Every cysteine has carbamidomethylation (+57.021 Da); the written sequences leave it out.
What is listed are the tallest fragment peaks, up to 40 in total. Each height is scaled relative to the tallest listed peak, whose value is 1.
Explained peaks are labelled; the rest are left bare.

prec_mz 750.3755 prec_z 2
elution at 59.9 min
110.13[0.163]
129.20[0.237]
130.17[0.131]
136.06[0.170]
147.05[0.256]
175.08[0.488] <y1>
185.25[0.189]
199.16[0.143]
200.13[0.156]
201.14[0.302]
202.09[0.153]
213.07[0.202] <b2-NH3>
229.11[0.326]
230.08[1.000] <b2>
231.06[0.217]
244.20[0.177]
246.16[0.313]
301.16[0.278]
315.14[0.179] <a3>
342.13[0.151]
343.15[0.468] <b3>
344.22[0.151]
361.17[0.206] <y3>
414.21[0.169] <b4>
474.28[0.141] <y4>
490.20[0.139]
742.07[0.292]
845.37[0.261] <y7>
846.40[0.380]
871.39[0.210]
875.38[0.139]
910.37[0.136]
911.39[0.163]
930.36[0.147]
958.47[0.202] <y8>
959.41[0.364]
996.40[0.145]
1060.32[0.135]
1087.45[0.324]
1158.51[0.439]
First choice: DNIAQLNQEIADR
Posterior probability: 0.99
Alternatives: n/a
Modifications: none
Formula: C61H102N20O24
Calculated monoisotopic mass: 1498.7376 Da
Order not fixed by the main ion series: D1-N2, N7-E9, A11-D12

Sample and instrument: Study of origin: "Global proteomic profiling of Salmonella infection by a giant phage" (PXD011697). Organism(s): Salmonella phage SPN3US. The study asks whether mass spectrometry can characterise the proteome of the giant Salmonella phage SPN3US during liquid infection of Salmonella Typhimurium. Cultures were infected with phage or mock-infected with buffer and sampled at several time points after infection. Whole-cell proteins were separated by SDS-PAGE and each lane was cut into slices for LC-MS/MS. Sample details: material: cells; medium: M9CA medium with glucose. Proteolysis: trypsin. The spectra were recorded on Orbitrap Fusion Lumos. Expect fragment mass errors of up to 0.5 m/z.